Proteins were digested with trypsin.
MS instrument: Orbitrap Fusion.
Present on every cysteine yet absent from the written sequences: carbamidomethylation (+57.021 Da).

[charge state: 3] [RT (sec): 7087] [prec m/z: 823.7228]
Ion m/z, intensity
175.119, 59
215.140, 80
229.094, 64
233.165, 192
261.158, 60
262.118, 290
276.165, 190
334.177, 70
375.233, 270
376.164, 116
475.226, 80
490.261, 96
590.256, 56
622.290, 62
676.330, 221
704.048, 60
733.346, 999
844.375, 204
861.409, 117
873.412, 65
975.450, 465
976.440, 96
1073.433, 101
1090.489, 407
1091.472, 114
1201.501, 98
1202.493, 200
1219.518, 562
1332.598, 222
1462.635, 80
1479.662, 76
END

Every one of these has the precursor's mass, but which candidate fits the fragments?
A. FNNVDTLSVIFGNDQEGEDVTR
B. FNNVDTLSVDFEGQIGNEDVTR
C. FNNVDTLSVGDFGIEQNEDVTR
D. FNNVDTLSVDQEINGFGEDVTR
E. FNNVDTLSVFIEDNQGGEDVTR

E - FNNVDTLSVFIEDNQGGEDVTR.

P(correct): 99%
Explained peaks: 733.346 = y7+, 1219.518 = y11+, 975.450 = y9+, 1090.489 = y10+, 262.118 = b2+, 375.233 = y3+, 1332.598 = y12+, 676.330 = y6+, 844.375 = y8-NH3+, 1202.493 = y11-NH3+, 233.165 = internal-FI-CO, 276.165 = y2+, 861.409 = y8+, 376.164 = b3+, 1073.433 = y10-NH3+, 1201.501 = y11-H2O+, 490.261 = y4+, 475.226 = b4+, 215.140 = internal-TL, 1462.635 = y13-NH3+, 1479.662 = y13+, 334.177 = internal-SVF, 873.412 = b8-H2O+, 229.094 = internal-NN, 261.158 = internal-FI, 175.119 = y1+, 590.256 = b5+